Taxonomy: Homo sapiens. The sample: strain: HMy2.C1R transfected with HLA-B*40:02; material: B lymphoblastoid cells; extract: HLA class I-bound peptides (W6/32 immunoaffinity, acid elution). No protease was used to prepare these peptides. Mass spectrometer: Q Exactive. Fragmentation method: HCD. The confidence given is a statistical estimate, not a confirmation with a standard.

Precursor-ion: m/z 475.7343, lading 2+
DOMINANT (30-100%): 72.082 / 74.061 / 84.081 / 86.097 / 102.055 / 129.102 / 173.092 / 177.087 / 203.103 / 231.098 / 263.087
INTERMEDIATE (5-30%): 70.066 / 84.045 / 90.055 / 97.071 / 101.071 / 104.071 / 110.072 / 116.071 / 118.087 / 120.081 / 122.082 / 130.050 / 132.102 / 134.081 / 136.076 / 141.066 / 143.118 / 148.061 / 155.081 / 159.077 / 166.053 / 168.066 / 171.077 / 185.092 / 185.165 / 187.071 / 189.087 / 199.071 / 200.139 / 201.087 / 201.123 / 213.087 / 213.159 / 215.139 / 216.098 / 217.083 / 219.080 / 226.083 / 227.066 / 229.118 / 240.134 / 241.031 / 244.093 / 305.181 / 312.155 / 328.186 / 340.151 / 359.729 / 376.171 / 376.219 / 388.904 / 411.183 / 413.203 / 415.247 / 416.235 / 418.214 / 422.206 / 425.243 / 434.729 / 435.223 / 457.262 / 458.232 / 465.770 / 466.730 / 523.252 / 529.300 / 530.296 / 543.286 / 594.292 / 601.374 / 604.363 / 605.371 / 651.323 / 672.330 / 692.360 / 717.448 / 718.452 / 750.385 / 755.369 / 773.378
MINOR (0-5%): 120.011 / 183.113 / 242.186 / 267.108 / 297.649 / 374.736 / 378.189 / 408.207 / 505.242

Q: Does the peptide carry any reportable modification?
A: Yes; oxidation on M5.

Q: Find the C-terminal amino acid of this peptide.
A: The residue is alanine (A).

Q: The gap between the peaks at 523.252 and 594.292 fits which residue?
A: The residue matching the gap of 71.040 is alanine (A), residue mass 71.037.

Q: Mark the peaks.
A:
ion	m/z
y1	90.06
y2	177.09
y3	305.18
y4	376.22
y5	523.25
y6	594.29
y6²⁺	297.65
b2	244.09
y2-H2O	159.08
y5-H2O	505.24
y6-CH4SO	530.30
b2-H2O	226.08
b2-NH3	227.07
b3-NH3	340.15
b4-NH3	411.18
b8-H2O²⁺	422.21
a1	101.07
a2	216.10
parent-H2O²⁺	466.73
int(AM[Oxidation]AK)	418.21
imm. Q-NH3	84.05
imm. K-NH3	84.08
imm. L/I	86.10

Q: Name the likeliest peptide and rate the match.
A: QDIAM[Oxidation]AKSA
Chance of being right: 99%